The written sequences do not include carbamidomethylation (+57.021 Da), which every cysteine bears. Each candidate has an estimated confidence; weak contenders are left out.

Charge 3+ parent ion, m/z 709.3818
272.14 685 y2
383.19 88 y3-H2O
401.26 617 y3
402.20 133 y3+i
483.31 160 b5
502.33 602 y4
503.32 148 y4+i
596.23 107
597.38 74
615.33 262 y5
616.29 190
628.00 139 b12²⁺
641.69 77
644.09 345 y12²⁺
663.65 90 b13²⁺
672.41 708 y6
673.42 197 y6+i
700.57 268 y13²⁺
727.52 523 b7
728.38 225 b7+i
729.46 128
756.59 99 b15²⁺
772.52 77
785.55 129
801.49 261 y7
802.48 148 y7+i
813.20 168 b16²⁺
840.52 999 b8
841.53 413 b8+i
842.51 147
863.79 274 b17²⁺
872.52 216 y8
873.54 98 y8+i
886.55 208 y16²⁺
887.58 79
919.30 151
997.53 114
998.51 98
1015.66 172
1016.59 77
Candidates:
  VSPAQLMLPAFVAEGLTEPR (secure)
Chemical formula: C96H156N24O28S
Bond coverage: 11 of 19
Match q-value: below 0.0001
Residues the ladder does not order: V1-A4, L6-M7, P9-V12, P19-R20

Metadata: Biological source: Cutibacterium granulosum DSM 20700. Protease: trypsin. For these measurements the instrument was Orbitrap Fusion Lumos and fragmentation was done by CID. Fragments were measured at unit resolution, so match them within 0.5 m/z.